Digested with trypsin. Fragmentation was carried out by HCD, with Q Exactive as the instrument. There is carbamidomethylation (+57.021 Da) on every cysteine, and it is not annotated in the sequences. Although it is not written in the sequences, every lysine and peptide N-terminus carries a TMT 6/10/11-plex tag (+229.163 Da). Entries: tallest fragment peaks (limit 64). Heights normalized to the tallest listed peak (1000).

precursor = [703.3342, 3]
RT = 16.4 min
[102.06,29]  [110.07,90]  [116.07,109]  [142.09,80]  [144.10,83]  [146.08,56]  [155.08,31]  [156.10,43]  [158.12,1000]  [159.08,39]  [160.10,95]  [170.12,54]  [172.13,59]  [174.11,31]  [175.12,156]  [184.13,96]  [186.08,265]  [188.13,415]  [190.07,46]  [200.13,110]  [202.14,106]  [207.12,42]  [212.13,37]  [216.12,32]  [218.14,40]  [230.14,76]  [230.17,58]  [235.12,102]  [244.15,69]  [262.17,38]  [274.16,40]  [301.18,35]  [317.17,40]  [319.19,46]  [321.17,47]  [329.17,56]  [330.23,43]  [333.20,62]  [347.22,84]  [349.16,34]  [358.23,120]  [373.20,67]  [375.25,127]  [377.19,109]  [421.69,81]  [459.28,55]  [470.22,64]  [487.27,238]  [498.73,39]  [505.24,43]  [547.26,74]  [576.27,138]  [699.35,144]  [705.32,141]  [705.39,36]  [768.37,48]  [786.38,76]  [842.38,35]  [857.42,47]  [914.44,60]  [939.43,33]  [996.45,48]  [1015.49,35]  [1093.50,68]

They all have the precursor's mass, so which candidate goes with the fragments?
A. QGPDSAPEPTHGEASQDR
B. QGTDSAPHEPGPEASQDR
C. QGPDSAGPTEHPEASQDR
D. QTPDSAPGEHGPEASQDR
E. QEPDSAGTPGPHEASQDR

Option E: QEPDSAGTPGPHEASQDR. b and y ion matches: 5 for A, 5 for B, 7 for C, 8 for D and 19 for E.

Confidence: very strong, 99%
Peak annotations: 487.27 b2, 175.12 y1, 699.35 b4, 705.32 y6, 576.27 y5, 358.23 b1, 110.07 Imm-H, 421.69 y7^2+, 786.38 b5, 547.26 y10^2+, 1093.50 y10, 470.22 y8^2+, 914.44 b7, 230.17 tag ion, 459.28 a2, 996.45 y9, 768.37 b5-H2O, 857.42 b6, 505.24 y4, 330.23 a1, 498.73 y9^2+, 842.38 y7, 1015.49 b8, 939.43 y8, 102.06 Imm-E